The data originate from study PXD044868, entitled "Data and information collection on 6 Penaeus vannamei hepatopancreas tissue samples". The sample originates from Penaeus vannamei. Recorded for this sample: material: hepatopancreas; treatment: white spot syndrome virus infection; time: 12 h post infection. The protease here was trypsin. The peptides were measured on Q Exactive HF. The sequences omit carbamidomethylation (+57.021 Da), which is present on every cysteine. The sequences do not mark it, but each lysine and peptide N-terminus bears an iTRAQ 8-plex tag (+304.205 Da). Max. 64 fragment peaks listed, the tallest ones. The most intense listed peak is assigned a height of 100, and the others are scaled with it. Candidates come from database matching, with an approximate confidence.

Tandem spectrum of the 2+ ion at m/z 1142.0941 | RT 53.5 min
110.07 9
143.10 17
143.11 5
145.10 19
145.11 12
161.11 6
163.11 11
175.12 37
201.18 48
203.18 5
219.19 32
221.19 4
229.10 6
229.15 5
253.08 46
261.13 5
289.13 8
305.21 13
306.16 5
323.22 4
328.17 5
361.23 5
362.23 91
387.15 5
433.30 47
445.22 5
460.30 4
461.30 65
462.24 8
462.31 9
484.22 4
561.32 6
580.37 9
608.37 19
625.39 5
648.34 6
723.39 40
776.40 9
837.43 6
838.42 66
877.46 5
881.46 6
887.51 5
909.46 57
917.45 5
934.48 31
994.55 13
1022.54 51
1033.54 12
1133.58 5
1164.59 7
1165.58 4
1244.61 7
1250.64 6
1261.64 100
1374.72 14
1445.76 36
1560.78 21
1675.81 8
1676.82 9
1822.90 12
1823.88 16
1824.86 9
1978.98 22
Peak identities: y1 (175.12), y2 (306.16), y5 (561.32), y6 (648.34), y8 (776.40), y9 (877.46), y10 (934.48), y11 (1033.54), y12 (1164.59), y13 (1261.64), y14 (1374.72), y15 (1445.76), y16 (1560.78), y17 (1675.81), b1 (362.23), b2 (461.30), b3 (608.37), b4 (723.39), b5 (838.42), b6 (909.46), b7 (1022.54), b9 (1250.64), y2-NH3 (289.13), y4-NH3 (445.22), y10-NH3 (917.45), y13-NH3 (1244.61), a2 (433.30), a3 (580.37), a6 (881.46), a7 (994.55), prec-NH3^2 (1133.58), internal PM (229.10), internal PMV (328.17), whole tag (305.21), y17 M+1 (1676.82)
Interpretation: GVFDDALPMVGTGASVGVMR - 99%
Mods: only the fixed ones | Theoretical neutral mass: 2282.1706 Da | Precursor mass error: +1.3 ppm | Explained intensity: 71% | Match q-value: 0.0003 | Species: Penaeus vannamei | Observed mass: 2282.174 Da | Order not fixed by the main ion series: G13-A14, V16-V18